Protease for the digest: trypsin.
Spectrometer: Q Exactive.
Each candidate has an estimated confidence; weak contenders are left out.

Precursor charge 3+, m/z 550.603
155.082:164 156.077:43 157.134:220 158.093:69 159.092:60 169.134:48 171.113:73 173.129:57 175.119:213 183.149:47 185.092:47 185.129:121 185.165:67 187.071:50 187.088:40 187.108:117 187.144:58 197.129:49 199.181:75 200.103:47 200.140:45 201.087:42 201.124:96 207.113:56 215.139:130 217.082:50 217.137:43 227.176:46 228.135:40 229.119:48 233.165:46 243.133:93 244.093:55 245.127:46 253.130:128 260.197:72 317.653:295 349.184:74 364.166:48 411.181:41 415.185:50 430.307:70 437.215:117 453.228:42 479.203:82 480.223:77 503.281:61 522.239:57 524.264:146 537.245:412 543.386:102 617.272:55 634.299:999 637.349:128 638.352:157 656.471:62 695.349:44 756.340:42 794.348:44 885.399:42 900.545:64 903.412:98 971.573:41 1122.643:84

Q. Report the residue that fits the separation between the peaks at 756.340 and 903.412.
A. The interval measures 147.072 and matches phenylalanine (F), residue mass 147.068.

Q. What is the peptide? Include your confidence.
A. MDKFFSFIPGMSSR
Certainty: 99%

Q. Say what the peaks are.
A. 158.093 y1-NH3, 175.119 y1, 245.127 y2-NH3, 317.653 y6^2+, 349.184 y3, 480.223 y4, 522.239 b4, 537.245 y5, 617.272 y6-NH3, 634.299 y6, 756.340 b6, 885.399 b7-H2O, 903.412 b7

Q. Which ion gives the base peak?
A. Assignment for m/z 634.299: y6, i.e. the last 6 residues (PGMSSR), charge 1+.

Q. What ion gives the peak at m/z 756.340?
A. At m/z 756.340: b6, corresponding to the first 6 residues (MDKFFS), charge 1+.